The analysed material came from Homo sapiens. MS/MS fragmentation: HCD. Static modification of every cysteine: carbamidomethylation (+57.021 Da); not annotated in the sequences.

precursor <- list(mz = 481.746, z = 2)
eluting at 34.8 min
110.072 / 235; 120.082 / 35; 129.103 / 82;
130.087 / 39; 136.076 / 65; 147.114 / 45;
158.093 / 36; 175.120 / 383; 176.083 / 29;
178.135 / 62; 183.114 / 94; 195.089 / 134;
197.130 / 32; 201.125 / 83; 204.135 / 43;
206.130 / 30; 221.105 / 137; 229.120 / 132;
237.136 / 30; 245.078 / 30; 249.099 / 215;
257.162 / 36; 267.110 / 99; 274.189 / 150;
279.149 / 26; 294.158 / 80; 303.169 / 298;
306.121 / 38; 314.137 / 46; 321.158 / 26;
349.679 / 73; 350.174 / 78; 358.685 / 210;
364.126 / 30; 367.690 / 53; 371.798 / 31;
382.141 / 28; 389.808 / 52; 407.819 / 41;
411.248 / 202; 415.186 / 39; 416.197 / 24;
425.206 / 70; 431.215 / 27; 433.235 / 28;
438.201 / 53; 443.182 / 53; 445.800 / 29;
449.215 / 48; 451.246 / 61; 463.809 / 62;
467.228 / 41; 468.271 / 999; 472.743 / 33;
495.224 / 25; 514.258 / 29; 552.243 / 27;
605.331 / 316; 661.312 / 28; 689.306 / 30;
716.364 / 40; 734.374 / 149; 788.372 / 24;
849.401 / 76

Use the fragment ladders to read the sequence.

Precursor m/z 481.746, charge 2+, neutral mass 961.477 Da.

From the C-terminus, the y series, with water plus one proton (19.018) as its origin:
y1 175.120: +156.102 = R
y2 274.189: +99.069 = V
y3 411.248: +137.059 = H
y4 468.271: +57.023 = G
y5 605.331: +137.060 = H
y6 734.374: +129.043 = E
y7 849.401: +115.027 = D
From the last y ion up to MH+: 113.08 = L/I

Stepping through the b ions from the N-terminus, beginning from a proton (1.007):
b2 229.120: +228.113 = a gap that could be D + L/I, or E + V, or M + P
b4 495.224: +266.104 = a gap that could be E + H
b5 552.243: +57.019 = G
b6 689.306: +137.063 = H
b7 788.372: +99.066 = V
Last b -> MH+ - H2O (whole peptide): 156.10 = R

The peptide assignment is LDEHGHVR, for which the calculated mass is 961.473 Da. The mass differences alone cannot distinguish L from I.

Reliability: very strong, 99%
Fragment assignments:
175.120 → y_1
274.189 → y_2
411.248 → y_3
468.271 → y_4
605.331 → y_5
303.169 → y_5++
734.374 → y_6
367.690 → y_6++
849.401 → y_7
425.206 → y_7++
229.120 → b_2
495.224 → b_4
552.243 → b_5
689.306 → b_6
788.372 → b_7
158.093 → y_1-NH3
257.162 → y_2-NH3
451.246 → y_4-NH3
716.364 → y_6-H2O
358.685 → y_6-H2O++
416.197 → y_7-H2O++
201.125 → a_2
467.228 → a_4
661.312 → a_6
472.743 → precursor-H2O++
195.089 → int. HG
237.136 → int. HV
245.078 → int. DE
249.099 → int. EH-H2O
267.110 → int. EH
294.158 → int. GHV
364.126 → int. DEH-H2O
382.141 → int. DEH
431.215 → int. HGHV
110.072 → imm. H